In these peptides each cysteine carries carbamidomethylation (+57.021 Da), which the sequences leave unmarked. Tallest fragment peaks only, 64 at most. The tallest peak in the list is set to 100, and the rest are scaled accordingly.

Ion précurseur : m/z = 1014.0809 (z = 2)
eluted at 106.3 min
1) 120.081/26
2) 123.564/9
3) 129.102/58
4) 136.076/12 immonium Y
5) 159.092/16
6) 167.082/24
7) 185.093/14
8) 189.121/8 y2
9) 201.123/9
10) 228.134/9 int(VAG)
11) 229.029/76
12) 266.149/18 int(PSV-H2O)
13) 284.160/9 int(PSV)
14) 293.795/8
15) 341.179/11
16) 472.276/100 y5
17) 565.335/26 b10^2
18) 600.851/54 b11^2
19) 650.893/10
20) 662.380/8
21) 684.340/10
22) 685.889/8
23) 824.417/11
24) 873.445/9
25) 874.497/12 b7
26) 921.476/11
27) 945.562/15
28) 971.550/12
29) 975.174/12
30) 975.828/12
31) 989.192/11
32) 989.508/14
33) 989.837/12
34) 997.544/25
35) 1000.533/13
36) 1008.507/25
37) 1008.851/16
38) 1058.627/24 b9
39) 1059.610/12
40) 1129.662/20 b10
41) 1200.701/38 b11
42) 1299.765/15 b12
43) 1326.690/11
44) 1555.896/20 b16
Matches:
1) KLVQIEYALAAVAGGAPSVGI: 0.90
Modifications: none | Elemental formula: C93H155N23O27 | Monoisotopic mass: 2026.1463 Da | Precursor error: +0.5 ppm | Intensity explained: 42% | From protein: Proteasome subunit alpha type-2 (PSMA2, P25787) | Location: 18-38

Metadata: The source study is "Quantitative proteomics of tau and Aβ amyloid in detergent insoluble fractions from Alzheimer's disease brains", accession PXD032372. Species sampled: Homo sapiens. Experimental condition: material: frontal cortex; clinical group: Alzheimer's disease. For digestion, Lys-N was used. These are HCD spectra acquired on Orbitrap Eclipse.